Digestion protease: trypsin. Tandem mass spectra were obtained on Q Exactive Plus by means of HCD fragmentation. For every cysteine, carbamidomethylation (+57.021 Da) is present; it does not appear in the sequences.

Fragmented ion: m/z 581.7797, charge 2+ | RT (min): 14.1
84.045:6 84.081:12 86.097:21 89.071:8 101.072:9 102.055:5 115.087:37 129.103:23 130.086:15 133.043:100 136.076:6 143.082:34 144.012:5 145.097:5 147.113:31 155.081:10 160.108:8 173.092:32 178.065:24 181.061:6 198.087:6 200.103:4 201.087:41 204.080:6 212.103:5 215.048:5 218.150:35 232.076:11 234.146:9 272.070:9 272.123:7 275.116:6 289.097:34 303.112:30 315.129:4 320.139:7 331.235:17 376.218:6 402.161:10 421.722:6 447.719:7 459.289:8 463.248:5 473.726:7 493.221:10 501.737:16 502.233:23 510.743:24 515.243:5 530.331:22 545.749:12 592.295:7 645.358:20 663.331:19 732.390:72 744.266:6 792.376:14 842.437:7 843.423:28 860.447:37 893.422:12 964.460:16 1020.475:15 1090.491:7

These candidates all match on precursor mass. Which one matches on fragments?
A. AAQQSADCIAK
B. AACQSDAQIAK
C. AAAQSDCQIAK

B - AACQSDAQIAK. Match counts for b and y ions: 6 for A, 12 for B and 7 for C.

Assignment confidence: firm, 99%
Peaks accounted for:
mz,ion
133.043,imm. C(cam)
732.390,y7
860.447,y8
115.087,a2
218.150,y2
289.097,int(CQ)
143.082,b2
147.113,y1
303.112,b3
843.423,y8-NH3
510.743,y9++
502.233,y9-NH3++
129.103,y1-H2O
530.331,y5
86.097,imm. L/I
645.358,y6
331.235,y3
501.737,y9-H2O++
1020.475,y9
130.086,y1-NH3
84.081,imm. K-NH3
232.076,int(AC)
402.161,int(QSDA)
101.072,imm. Q
459.289,y4
842.437,y8-H2O
84.045,imm. Q-NH3
275.116,a3
421.722,y8-H2O++
204.080,int(AC-CO)
200.103,int(AQ)
315.129,int(DAQ)